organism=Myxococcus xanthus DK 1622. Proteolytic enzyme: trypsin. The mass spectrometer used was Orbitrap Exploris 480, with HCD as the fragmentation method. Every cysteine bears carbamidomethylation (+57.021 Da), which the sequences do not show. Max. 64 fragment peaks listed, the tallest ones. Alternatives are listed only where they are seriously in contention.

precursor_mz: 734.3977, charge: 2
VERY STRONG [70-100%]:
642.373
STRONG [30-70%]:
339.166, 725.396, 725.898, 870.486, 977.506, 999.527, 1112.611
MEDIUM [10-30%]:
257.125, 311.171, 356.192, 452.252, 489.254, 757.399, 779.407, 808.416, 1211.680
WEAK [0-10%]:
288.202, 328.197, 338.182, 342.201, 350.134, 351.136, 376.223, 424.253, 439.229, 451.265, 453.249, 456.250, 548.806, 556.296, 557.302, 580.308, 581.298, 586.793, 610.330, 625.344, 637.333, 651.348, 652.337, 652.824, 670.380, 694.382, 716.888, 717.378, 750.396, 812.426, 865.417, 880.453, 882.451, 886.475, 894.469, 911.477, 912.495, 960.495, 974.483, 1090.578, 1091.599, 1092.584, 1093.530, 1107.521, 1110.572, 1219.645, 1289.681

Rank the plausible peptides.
{"QQVLELDPAWLR": "confident, 99%"}

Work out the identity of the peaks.
257.13  b2
288.20  y2
328.20  a3
338.18  b3-18
339.17  b3-17
342.20  int VLE
356.19  b3
451.27  b4-18
452.25  b4-17
580.31  b5-18
581.30  b5-17
625.34  y5-17
642.37  y5
694.38  b6-17
725.40  prec-18^2
725.90  prec-18^2 13C
757.40  y6
808.42  b7-18
870.49  y7
999.53  y8
1112.61  y9
1211.68  y10

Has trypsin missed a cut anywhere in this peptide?
Count: 0.

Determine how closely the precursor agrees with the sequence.
That is an error of -5.0 ppm, since the calculated m/z is 734.4014.

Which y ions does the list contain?
y2, y5, y6, y7, y8, y9 and y10.

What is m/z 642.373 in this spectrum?
m/z 642.373 is y5: the last 5 residues (PAWLR), charge 1+.